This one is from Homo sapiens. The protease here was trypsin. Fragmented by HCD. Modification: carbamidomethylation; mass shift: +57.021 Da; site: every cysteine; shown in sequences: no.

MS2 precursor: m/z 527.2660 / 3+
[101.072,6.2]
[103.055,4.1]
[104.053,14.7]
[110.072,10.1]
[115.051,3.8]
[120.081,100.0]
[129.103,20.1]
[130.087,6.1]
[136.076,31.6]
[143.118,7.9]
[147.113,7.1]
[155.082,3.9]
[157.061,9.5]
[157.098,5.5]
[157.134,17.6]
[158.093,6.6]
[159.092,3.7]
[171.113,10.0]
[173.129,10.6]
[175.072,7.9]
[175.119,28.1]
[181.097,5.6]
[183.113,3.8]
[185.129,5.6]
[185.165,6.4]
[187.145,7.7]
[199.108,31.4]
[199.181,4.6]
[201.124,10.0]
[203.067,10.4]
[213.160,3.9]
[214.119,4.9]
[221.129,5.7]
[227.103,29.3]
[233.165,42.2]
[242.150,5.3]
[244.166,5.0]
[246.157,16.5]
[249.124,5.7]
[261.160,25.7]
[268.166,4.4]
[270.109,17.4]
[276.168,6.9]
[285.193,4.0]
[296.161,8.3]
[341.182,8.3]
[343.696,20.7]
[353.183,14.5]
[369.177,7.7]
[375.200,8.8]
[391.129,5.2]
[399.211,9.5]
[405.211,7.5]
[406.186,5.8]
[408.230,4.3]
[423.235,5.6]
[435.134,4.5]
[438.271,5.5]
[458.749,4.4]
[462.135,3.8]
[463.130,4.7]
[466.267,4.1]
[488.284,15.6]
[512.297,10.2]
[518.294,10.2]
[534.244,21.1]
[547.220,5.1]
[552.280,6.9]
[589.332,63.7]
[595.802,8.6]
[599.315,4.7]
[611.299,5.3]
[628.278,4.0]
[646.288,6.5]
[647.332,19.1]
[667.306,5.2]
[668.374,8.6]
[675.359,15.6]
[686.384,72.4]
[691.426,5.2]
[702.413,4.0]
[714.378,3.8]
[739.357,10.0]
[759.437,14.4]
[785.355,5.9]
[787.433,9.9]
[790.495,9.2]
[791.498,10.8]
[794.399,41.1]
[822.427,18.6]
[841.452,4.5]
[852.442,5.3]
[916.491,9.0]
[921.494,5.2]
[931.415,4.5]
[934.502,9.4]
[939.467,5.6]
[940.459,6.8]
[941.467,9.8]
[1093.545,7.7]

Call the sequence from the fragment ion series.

The precursor at m/z 527.2660 with charge 3+ has a neutral mass of 1578.776 Da.

y ions, from the C-terminus, starting at water plus a proton (19.018):
y1 175.119: +156.101 = R
y2 246.157: +71.038 = A
y3 375.200: +129.043 = E
y4 488.284: +113.084 = L/I
y5 589.332: +101.048 = T
y6 686.384: +97.052 = P
y7 787.433: +101.049 = T
y8 934.502: +147.069 = F
Step from the last y ion to MH+: 645.28 = an unread stretch

The b ladder begins at 1.007 (a proton) and is read from the N-terminus:
b2 203.067: +202.060 = tentatively A + M, or D + S, order unknown
b4 391.129: +188.062 = tentatively G + M, or S + T, order unknown
b 547.220: +156.091 = tentatively R, or G + V, order unknown
b 646.288: +99.068 = V

These steps get as far as <202.060><188.062><156.091>VFTPTLEAR, leaving the gaps open. Read L as L or I.

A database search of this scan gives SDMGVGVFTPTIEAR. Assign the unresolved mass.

202.060 = SD (calculated 202.059)
188.062 = MG (calculated 188.062)
156.091 = VG (calculated 156.090)
Calculated mass 1578.771 Da; observed 1578.776 Da.

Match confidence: 99%
Fragment matches: [(175.119, "y1+"), (246.157, "y2+"), (375.200, "y3+"), (488.284, "y4+"), (589.332, "y5+"), (686.384, "y6+"), (343.696, "y6++"), (787.433, "y7+"), (934.502, "y8+"), (203.067, "b2+"), (391.129, "b4+"), (547.220, "b6+"), (646.288, "b7+"), (158.093, "y1-NH3+"), (668.374, "y6-H2O+"), (916.491, "y8-H2O+"), (458.749, "y8-H2O++"), (628.278, "b7-H2O+"), (175.072, "a2+"), (214.119, "internal GVG"), (405.211, "internal GVFT"), (104.053, "immonium M"), (120.081, "immonium F")]